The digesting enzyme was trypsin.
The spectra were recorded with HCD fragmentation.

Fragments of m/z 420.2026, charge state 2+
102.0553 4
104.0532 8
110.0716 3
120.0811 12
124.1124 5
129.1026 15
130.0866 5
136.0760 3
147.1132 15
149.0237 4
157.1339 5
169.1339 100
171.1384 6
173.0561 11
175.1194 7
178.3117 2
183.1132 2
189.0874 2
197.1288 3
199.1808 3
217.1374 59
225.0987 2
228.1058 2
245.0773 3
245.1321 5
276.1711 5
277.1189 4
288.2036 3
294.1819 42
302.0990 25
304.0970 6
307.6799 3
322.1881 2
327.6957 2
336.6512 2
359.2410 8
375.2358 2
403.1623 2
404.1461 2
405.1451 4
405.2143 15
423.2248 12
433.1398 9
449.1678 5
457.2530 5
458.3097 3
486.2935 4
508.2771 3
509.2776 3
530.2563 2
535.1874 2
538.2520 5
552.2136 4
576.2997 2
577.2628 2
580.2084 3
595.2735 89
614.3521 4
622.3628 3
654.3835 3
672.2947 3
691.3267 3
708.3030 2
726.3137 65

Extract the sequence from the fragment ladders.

Precursor (2+) at m/z 420.2026: neutral mass 838.391 Da.

y series | from C-terminus | start H2O + H+ (19.018):
y1 147.1132: +128.0954 = K
y2 294.1819: +147.0687 = F
y3 423.2248: +129.0429 = E
y4 538.2520: +115.0272 = D
y5 595.2735: +57.0215 = G
y6 726.3137: +131.0402 = M
Difference between MH+ and the last y ion: 113.08 = L/I

Match = LMGDEFK, mass (calc.) = 838.389 Da. The ladders do not distinguish L from I.

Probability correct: 0.99
Fragment annotation:
* 595.27 = y5
* 726.31 = y6
* 217.14 = a2
* 294.18 = y2
* 302.10 = int GDE
* 129.10 = y1-H2O
* 147.11 = y1
* 405.21 = y3-H2O
* 423.22 = y3
* 120.08 = immonium F
* 173.06 = int GD
* 433.14 = int MGDE
* 104.05 = immonium M
* 304.10 = int MGD
* 538.25 = y4
* 449.17 = int GDEF
* 130.09 = y1-NH3
* 245.13 = b2
* 276.17 = y2-H2O
* 277.12 = int EF
* 102.06 = immonium E
* 245.08 = int DE
* 708.30 = y6-H2O
* 577.26 = y5-H2O